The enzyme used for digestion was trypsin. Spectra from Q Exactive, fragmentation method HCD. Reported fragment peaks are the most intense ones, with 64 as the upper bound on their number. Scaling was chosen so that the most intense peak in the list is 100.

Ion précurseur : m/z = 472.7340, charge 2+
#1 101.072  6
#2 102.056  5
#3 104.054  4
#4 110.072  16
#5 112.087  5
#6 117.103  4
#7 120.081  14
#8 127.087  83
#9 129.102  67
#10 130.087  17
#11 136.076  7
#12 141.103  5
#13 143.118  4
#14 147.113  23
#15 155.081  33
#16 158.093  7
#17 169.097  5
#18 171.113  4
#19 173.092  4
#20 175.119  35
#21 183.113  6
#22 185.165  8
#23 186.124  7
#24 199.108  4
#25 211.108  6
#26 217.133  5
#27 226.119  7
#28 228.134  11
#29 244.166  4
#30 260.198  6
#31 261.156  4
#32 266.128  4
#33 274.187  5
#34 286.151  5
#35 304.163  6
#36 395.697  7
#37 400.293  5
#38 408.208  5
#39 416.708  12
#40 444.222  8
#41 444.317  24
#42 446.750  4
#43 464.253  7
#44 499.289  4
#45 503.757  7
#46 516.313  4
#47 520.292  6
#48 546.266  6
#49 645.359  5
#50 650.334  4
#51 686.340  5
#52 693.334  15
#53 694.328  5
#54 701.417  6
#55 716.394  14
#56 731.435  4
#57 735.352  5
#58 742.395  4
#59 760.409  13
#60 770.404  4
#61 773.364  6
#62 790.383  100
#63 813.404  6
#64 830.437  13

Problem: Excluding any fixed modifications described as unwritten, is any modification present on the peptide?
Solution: No, there is none to report.

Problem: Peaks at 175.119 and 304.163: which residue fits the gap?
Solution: Between the peaks lies a gap of 129.044, matching glutamate (E), for which the residue mass is 129.043.

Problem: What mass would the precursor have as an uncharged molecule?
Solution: 943.453 Da, found by subtracting 1.00728 from the m/z and multiplying the difference by 2.

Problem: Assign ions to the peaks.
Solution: 175.119 -> y1, 304.163 -> y2, 546.266 -> y4, 693.334 -> y5, 790.383 -> y6, 395.697 -> y6^2, 444.222 -> y7^2, 155.081 -> b2, 158.093 -> y1-17, 286.151 -> y2-18, 773.364 -> y6-17, 127.087 -> a2, 101.072 -> imm. Q, 102.056 -> imm. E, 112.087 -> imm. R-17, 120.081 -> imm. F

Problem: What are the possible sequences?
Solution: GPPFNQER
Est. probability: 99%

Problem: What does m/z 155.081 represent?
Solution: What appears at m/z 155.081 is b2, namely the first 2 residues (GP), charge 1+.

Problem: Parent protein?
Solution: Protein PRRC2C (Prrc2c, Q3TLH4), residues 394 to 401.

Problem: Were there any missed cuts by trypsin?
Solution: There are none.